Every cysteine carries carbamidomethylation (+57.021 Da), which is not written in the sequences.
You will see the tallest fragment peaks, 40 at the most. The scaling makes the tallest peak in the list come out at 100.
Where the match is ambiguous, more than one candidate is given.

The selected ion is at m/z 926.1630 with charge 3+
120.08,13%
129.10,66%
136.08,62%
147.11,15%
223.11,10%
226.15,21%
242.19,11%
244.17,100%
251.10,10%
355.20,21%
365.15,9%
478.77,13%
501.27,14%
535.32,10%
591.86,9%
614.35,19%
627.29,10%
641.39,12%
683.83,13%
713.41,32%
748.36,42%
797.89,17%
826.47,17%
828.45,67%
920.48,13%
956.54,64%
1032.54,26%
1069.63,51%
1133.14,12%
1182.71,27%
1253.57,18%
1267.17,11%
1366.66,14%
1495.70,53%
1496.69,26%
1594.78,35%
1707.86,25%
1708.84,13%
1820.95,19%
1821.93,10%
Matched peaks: 147.11 -> y1; 244.17 -> y2; 501.27 -> y4; 614.35 -> y5; 828.45 -> y7; 956.54 -> y8; 478.77 -> y8^2+; 1069.63 -> y9; 535.32 -> y9^2+; 1182.71 -> y10; 591.86 -> y10^2+; 641.39 -> y11^2+; 1133.14 -> y19^2+; 251.10 -> b2; 365.15 -> b3; 1253.57 -> b10; 627.29 -> b10^2+; 1366.66 -> b11; 683.83 -> b11^2+; 1495.70 -> b12; 748.36 -> b12^2+; 1594.78 -> b13; 797.89 -> b13^2+; 1707.86 -> b14; 1820.95 -> b15; 1032.54 -> b17^2+; 1267.17 -> b21^2+; 129.10 -> y1-H2O; 226.15 -> y2-H2O; 355.20 -> y3-H2O; 223.11 -> a2; 920.48 -> precursor-NH3^3+; 242.19 -> int(LK); 120.08 -> F immonium; 136.08 -> Y immonium
First choice: YSNFDILRDELEVILKDVLQEPK
Probability correct: 99%
Competing matches: none
Modified residues: none; Molecular formula: C126H202N30O40; Mass error: -0.8 ppm; Share of listed intensity explained: 90%; Bond coverage: 15 of 22; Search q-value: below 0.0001; Organism: Mus musculus; Precursor neutral mass: 2775.467 Da; Order taken from the database: Y1-S2, D5-E10, Q20-E21

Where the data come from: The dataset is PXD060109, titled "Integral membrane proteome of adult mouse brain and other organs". Sample from Mus musculus. The sample: genotype: wild type; material: intestine; extract: integral membrane fraction (carbonate-extracted); time: adult. Peptides were generated by digestion with trypsin.